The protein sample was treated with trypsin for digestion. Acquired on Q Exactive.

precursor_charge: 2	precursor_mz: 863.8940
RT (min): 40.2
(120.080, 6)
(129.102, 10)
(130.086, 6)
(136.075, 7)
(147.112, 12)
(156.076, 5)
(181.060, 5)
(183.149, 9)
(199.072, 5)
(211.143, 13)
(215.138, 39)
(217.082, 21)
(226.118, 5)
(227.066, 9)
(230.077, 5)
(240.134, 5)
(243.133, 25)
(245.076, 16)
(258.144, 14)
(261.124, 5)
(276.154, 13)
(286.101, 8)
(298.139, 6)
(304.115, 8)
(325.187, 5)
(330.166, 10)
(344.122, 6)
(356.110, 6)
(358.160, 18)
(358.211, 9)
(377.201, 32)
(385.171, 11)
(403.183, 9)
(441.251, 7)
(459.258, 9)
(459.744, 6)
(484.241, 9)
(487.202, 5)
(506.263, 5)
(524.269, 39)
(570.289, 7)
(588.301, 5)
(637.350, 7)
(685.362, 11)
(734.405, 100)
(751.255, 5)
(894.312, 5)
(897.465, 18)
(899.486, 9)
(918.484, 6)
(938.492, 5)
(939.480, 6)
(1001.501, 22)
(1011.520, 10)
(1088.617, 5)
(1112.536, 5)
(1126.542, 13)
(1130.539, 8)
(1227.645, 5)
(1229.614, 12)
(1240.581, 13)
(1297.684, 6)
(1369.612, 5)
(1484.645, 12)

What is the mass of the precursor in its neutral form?
Neutral mass: 1725.773 Da; formula: (m/z − 1.00728) × 2.

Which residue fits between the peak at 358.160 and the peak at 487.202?
The separation is 129.042, consistent with glutamate (E) at residue mass 129.043.

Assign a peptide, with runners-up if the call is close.
IEDENDNYPIFTEK
How sure: confident

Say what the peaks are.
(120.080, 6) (imm(F))
(129.102, 10) (y1-18)
(130.086, 6) (y1-17)
(136.075, 7) (imm(Y))
(147.112, 12) (y1)
(156.076, 5) (none)
(181.060, 5) (none)
(183.149, 9) (int(PI-28))
(199.072, 5) (none)
(211.143, 13) (int(PI))
(215.138, 39) (a2)
(217.082, 21) (int(ED-28))
(226.118, 5) (none)
(227.066, 9) (int(ED-18))
(230.077, 5) (int(ND))
(240.134, 5) (none)
(243.133, 25) (b2)
(245.076, 16) (int(ED))
(258.144, 14) (y2-18)
(261.124, 5) (int(YP))
(276.154, 13) (y2)
(286.101, 8) (none)
(298.139, 6) (none)
(304.115, 8) (none)
(325.187, 5) (none)
(330.166, 10) (a3)
(344.122, 6) (none)
(356.110, 6) (none)
(358.160, 18) (b3)
(358.211, 9) (int(PIF))
(377.201, 32) (y3)
(385.171, 11) (none)
(403.183, 9) (none)
(441.251, 7) (none)
(459.258, 9) (int(PIFT))
(459.744, 6) (none)
(484.241, 9) (none)
(487.202, 5) (b4)
(506.263, 5) (y8(2+))
(524.269, 39) (y4)
(570.289, 7) (none)
(588.301, 5) (int(PIFTE))
(637.350, 7) (y5)
(685.362, 11) (none)
(734.405, 100) (y6)
(751.255, 5) (none)
(894.312, 5) (none)
(897.465, 18) (y7)
(899.486, 9) (none)
(918.484, 6) (none)
(938.492, 5) (none)
(939.480, 6) (none)
(1001.501, 22) (none)
(1011.520, 10) (y8)
(1088.617, 5) (none)
(1112.536, 5) (none)
(1126.542, 13) (y9)
(1130.539, 8) (none)
(1227.645, 5) (none)
(1229.614, 12) (none)
(1240.581, 13) (y10)
(1297.684, 6) (none)
(1369.612, 5) (y11)
(1484.645, 12) (y12)

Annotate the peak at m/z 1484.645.
The peak at m/z 1484.645 is the ion y12, which here means the last 12 residues (DENDNYPIFTEK), charge 1+.